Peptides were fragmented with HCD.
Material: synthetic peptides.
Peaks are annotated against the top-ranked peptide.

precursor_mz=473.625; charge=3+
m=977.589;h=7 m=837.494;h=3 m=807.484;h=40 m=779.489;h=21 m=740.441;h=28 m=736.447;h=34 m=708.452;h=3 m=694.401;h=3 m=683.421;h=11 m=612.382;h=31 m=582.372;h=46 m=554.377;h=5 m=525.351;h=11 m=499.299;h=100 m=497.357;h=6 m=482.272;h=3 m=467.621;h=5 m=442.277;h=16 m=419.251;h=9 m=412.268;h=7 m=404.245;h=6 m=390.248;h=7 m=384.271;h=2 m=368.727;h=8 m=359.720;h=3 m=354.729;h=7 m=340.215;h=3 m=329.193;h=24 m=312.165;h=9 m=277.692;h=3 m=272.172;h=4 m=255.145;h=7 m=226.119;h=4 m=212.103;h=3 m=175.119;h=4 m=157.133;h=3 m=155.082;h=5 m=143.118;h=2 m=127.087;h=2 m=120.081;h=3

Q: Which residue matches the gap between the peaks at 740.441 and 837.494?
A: Gap: 97.053 | Match: proline (P) | Residue mass: 97.053

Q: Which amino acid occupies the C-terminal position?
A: It is arginine (R).

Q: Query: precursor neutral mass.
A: 1417.853 Da, the result of (m/z minus 1.00728) times 3.

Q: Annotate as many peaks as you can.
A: 127.09 internal GP-CO, 155.08 internal GP, 175.12 y1, 212.10 internal GPG, 226.12 internal PGA, 255.15 y2-NH3, 272.17 y2, 312.17 y3-NH3, 329.19 y3, 340.22 b7++, 359.72 b8-H2O++, 368.73 b8++, 384.27 a4, 404.25 b9++, 412.27 b4, 419.25 y9++, 442.28 y4, 467.62 parent-H2O+++, 482.27 y5-NH3, 497.36 a5, 499.30 y5, 525.35 b5, 554.38 a6, 582.37 b6, 612.38 y6, 683.42 y7, 708.45 a8, 736.45 b8, 740.44 y8, 779.49 a9, 807.48 b9, 837.49 y9, 977.59 b11

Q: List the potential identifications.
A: ARALLGPGALGLGPR
Confidence in the match: secure
Competing matches: none